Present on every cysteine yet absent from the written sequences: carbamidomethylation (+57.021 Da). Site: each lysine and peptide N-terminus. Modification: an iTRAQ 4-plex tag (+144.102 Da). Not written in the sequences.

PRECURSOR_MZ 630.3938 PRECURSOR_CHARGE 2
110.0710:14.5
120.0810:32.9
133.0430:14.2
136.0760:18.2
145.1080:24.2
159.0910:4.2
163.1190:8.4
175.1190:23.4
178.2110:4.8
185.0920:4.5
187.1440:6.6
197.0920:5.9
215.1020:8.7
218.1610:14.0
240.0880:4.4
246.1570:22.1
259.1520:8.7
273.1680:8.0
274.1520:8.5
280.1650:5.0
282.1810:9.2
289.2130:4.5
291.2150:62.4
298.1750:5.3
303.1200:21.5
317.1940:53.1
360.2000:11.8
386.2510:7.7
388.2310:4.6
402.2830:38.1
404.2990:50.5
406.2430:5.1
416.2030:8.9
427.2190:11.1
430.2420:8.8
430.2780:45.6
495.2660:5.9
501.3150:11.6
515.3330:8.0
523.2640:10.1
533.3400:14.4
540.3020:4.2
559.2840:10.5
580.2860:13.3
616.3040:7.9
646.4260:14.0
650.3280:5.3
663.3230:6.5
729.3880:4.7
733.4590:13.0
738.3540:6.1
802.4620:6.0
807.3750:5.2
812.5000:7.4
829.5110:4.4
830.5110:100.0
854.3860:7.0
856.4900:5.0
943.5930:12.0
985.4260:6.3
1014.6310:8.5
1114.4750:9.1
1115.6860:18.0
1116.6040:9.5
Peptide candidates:
  TALPSLELK (99%)
Formula: C52[13C]6H102N12[15N]2O16
Calculated mass: 1258.7740 Da
Error: -0.8 ppm
Explained intensity: 58%
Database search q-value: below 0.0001
Species: Mus musculus
Neutral mass: 1258.773 Da
Assignments: 145.11 tag ion, 185.09 internal PS, 218.16 a1, 246.16 b1, 280.17 internal LPS-H2O, 282.18 internal ALP, 291.22 y1, 298.18 internal LPS, 317.19 b2, 402.28 a3, 404.30 y2, 427.22 internal PSLE, 430.28 b3, 515.33 y3-H2O, 533.34 y3, 540.30 internal PSLEL, 646.43 y4, 733.46 y5, 812.50 y6-H2O, 830.51 y6, 856.49 b7, 943.59 y7, 1014.63 y8

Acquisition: Origin (species): Mus musculus. The proteins had been digested by trypsin. Run on Q Exactive.